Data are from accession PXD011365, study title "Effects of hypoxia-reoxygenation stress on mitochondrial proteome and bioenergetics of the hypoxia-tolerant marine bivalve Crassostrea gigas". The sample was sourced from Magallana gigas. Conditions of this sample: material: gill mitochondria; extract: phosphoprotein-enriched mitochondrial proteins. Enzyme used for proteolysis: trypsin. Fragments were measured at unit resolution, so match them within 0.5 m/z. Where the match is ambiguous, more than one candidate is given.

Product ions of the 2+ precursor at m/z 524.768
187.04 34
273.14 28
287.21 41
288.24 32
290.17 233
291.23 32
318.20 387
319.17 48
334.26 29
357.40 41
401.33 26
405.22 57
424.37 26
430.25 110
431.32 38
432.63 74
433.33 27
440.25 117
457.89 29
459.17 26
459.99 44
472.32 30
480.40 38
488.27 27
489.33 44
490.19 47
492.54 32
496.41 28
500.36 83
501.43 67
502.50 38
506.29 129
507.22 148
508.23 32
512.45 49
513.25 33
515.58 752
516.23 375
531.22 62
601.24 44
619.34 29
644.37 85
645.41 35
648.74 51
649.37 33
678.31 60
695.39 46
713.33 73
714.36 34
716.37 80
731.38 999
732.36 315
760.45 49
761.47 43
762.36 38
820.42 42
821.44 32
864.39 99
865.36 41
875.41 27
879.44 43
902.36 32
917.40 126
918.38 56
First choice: MWSLTPWK
ID confidence: near certain, 99%
Alternatives: -
Chemical formula: C51H73N11O11S | Calculated mass: 1047.5212 Da | Explained intensity: 60% | Bonds covered: 7 of 7
Matched peaks: y3 = 430.25; y4 = 531.22; y5 = 644.37; y6 = 731.38; y7 = 917.40; b2 = 318.20; b3 = 405.22; b5 = 619.34; b6 = 716.37; b7 = 902.36; y6-H2O = 713.33; b4-H2O = 500.36; b5-H2O = 601.24; a2 = 290.17; parent-H2O²⁺ = 515.58; y3 M+1 = 431.32; y5 M+1 = 645.41; y6 M+1 = 732.36; y7 M+1 = 918.38